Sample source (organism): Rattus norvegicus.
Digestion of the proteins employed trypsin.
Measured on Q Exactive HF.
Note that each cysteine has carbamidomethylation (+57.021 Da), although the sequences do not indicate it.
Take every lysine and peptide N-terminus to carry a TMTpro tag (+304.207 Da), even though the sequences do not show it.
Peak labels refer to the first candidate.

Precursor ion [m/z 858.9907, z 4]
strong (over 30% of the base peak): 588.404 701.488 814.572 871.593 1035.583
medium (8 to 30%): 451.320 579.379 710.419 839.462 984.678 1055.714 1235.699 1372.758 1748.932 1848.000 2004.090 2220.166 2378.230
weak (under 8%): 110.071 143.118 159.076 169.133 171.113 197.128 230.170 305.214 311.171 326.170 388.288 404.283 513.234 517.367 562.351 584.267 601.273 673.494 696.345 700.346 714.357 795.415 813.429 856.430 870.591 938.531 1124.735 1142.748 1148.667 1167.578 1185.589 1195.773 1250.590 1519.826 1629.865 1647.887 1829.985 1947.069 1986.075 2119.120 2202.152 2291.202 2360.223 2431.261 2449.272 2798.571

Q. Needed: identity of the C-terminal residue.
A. K (lysine).

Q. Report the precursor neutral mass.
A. 3431.934 Da [(m/z − 1.00728) × 4].

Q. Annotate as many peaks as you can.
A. 451.320 [y1 +K] | 579.379 [y2 +Q] | 710.419 [y3 +M] | 839.462 [y4 +E] | 938.531 [y5 +V] | 1035.583 [y6 +P] | 1148.667 [y7 +L] | 1235.699 [y8 +S] | 1372.758 [y9 +H] | 1519.826 [y10 +F] | 1647.887 [y11 +Q] | 1748.932 [y12 +T] | 1848.000 [y13 +V] | 1947.069 [y14 +V] | 2004.090 [y15 +G] | 2119.120 [y16 +D] | 2220.166 [y17 +T] | 2291.202 [y18 +A] | 2378.230 [y19 +S] | 2449.272 [y20 +A] | 404.283 [b1 +V] | 517.367 [b2 +I] | 588.404 [b3 +A] | 701.488 [b4 +L] | 814.572 [b5 +I] | 871.593 [b6 +G] | 984.678 [b7 +I] | 1055.714 [b8 +A] | 1142.748 [b9 +S] | 562.351 [y2-NH3] | 1629.865 [y11-H2O] | 1829.985 [y13-H2O] | 1986.075 [y15-H2O] | 2202.152 [y17-H2O] | 2360.223 [y19-H2O] | 2431.261 [y20-H2O] | 1124.735 [b9-H2O] | 1195.773 [b10-H2O] | 673.494 [a4] | 143.118 [IG-CO internal] | 159.076 [AS internal] | 169.133 [PV-CO internal] | 171.113 [IG internal] | 197.128 [PV internal] | 326.170 [PVE internal] | 110.071 [imm. H] | 305.214 [tag ion]

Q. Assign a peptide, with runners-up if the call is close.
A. VIALIGIASATDGVVTQFHSLPVEMQK (99%)